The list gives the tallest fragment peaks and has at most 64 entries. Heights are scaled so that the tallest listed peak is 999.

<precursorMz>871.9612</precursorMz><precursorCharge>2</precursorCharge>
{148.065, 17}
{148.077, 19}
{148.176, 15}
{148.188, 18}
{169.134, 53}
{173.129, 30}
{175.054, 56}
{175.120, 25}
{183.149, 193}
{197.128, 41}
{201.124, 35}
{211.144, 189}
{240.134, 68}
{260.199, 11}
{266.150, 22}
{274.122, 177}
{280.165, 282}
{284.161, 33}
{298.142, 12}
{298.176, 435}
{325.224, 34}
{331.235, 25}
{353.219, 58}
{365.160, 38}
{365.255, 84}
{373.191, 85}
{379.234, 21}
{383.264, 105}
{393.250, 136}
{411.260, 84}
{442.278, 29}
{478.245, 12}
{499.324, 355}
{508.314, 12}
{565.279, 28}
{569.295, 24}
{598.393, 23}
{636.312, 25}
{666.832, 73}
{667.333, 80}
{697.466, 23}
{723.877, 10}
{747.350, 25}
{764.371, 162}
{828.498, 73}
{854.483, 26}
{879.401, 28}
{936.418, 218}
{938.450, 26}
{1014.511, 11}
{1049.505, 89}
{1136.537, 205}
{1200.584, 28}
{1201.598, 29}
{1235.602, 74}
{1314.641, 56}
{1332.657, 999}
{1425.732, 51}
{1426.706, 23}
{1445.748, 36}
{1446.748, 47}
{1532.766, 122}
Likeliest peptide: PLSLPVSLGDQASISCR
Conf.: 99%
PTMs: none; Elemental formula: C74H127N21O25S; Theoretical neutral mass: 1741.9033 Da; Share of listed intensity explained: 74%; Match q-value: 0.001; Peptide ends: one end was not made by the enzyme; Order not shown by the fragments: P1-L2, S15-C16
Peak identities: 175.120 y1 | 365.160 y3 | 478.245 y4 | 565.279 y5 | 636.312 y6 | 764.371 y7 | 879.401 y8 | 936.418 y9 | 1049.505 y10 | 1136.537 y11 | 1235.602 y12 | 1332.657 y13 | 666.832 y13++ | 1445.748 y14 | 1532.766 y15 | 211.144 b2 | 298.176 b3 | 411.260 b4 | 508.314 b5 | 747.350 y7-NH3 | 1314.641 y13-H2O | 280.165 b3-H2O | 393.250 b4-H2O | 183.149 a2 | 383.264 a4 | 169.134 int(PV-CO) | 173.129 int(LS-CO) | 197.128 int(PV) | 201.124 int(LS) | 266.150 int(PVS-H2O) | 284.161 int(PVS) | 569.295 int(PVSLGD) | 667.333 y13++ iso1 | 1446.748 y14 iso1

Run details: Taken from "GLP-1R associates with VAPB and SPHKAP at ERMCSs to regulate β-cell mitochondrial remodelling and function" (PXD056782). Sample origin: Rattus norvegicus. The proteins were cleaved with trypsin. The spectra come from Q Exactive, and fragmentation was by HCD.